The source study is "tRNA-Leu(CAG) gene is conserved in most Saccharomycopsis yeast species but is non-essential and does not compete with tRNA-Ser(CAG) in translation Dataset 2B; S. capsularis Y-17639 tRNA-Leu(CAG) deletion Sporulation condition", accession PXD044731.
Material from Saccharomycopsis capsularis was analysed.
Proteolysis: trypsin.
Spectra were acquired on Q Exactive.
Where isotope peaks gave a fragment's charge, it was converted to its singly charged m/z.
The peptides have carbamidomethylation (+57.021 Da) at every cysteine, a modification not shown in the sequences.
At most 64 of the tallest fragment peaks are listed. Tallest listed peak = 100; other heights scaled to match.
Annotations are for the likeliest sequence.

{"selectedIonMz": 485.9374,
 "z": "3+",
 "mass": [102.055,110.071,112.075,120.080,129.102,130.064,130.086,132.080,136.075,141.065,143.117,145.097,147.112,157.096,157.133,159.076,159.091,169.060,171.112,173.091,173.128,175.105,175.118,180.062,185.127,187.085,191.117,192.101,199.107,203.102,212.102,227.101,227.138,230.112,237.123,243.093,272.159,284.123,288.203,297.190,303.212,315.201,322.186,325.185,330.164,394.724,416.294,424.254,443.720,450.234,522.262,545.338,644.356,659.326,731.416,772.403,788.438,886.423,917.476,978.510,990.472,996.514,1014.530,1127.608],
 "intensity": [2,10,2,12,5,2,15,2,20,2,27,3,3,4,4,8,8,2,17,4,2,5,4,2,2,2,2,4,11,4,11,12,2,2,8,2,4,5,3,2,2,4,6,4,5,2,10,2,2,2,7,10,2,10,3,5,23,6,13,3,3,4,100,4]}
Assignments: [(147.112, "y1"), (303.212, "y2"), (416.294, "y3"), (545.338, "y4"), (731.416, "y5"), (788.438, "y6"), (394.724, "y6^2"), (917.476, "y7"), (1014.530, "y8"), (1127.608, "y9"), (171.112, "b2"), (272.159, "b3"), (129.102, "y1-H2O"), (130.086, "y1-NH3"), (450.234, "y7-H2O^2"), (996.514, "y8-H2O"), (424.254, "b5-H2O"), (143.117, "a2"), (141.065, "int. TG-H2O"), (145.097, "int. AT-CO"), (159.076, "int. TG"), (173.091, "int. AT"), (199.107, "int. PE-CO"), (212.102, "int. ATG-H2O"), (227.101, "int. PE"), (230.112, "int. ATG"), (284.123, "int. PEG"), (102.055, "imm(E)"), (159.091, "imm(W)")]
Interpretation: VATGLPEGWEIRK - 0.99
Mods: none
Mass error: +1.5 ppm
Intensity explained: 66%
Precursor neutral mass: 1454.790 Da
Order not shown by the fragments: V1-A2